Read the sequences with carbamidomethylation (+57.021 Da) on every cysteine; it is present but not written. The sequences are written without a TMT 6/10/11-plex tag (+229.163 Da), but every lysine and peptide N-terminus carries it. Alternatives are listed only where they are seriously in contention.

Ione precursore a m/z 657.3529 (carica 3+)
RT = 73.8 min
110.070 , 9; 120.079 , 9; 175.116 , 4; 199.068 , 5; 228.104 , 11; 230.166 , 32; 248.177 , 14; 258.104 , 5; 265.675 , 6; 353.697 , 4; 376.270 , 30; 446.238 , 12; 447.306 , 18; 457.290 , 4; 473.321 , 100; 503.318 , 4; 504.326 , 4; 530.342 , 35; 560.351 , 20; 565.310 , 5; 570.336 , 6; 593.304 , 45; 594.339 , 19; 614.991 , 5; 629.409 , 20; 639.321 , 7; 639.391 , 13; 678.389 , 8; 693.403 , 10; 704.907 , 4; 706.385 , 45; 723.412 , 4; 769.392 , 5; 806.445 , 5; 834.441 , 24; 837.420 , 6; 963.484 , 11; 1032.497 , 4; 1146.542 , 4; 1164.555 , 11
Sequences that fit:
1) SEFLQESNLVM(+15.99)AK (prob. 0.99)
Mods: oxidation on M11; Share of listed intensity explained: 60%; Cleavages seen: 10 of 12; Organism: Mus musculus
Assignments: immonium F (120.079), tag ion (230.166), internal-QE (258.104), y1 (376.270), b2 (446.238), y2 (447.306), y3-CH4SO (530.342), a3 (565.310), b3 (593.304), y3 (594.339), y4-CH4SO (629.409), a4 (678.389), y4 (693.403), b4 (706.385), a5 (806.445), b5 (834.441), b6 (963.484), b7-H2O (1032.497), b8-H2O (1146.542), b8 (1164.555)

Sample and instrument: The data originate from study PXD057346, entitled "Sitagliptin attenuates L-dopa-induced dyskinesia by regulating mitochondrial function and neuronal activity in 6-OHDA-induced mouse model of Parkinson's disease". Origin (species): Mus musculus. Sample conditions: run type: fraction series; material: striatum; mixed conditions: vehicle + L-dopa and sitagliptin + L-dopa; fraction: fraction 05. The digesting enzyme was trypsin. The peptide ions were fragmented by HCD; the mass spectrometer was Orbitrap Exploris 240.